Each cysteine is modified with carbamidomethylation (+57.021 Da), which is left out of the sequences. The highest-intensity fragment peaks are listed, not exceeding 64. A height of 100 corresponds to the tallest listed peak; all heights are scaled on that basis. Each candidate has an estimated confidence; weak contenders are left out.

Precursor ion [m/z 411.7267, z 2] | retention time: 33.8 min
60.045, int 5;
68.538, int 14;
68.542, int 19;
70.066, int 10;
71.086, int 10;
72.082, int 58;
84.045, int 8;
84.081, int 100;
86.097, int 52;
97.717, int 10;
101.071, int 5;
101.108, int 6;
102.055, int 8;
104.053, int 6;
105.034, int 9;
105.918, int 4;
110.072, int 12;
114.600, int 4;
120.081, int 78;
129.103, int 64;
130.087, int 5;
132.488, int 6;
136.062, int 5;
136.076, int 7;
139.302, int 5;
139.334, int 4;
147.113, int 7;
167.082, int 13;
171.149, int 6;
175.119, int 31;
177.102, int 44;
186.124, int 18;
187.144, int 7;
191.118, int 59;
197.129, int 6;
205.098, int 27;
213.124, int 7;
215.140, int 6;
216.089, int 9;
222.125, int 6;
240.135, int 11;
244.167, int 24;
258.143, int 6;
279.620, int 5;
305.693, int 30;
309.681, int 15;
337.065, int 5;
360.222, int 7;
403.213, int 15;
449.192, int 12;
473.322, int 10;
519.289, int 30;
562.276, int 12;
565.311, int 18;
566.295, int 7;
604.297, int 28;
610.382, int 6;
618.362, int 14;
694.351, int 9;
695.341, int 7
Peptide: GFVTKDR
Confidence: 0.80
Other candidates: none close
Measured neutral mass: 821.439 Da
Peak annotations:
72.082  immonium V
84.081  immonium K-NH3
101.108  immonium K
120.081  immonium F
175.119  y1
177.102  a2
205.098  b2
309.681  y5++
403.213  prec-NH3++
519.289  y4
618.362  y5

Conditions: organism=Staphylococcus aureus. Conditions of this sample: material: cytoplasmic proteins; method: label-free nanoLC-MS/MS. The digestion used trypsin.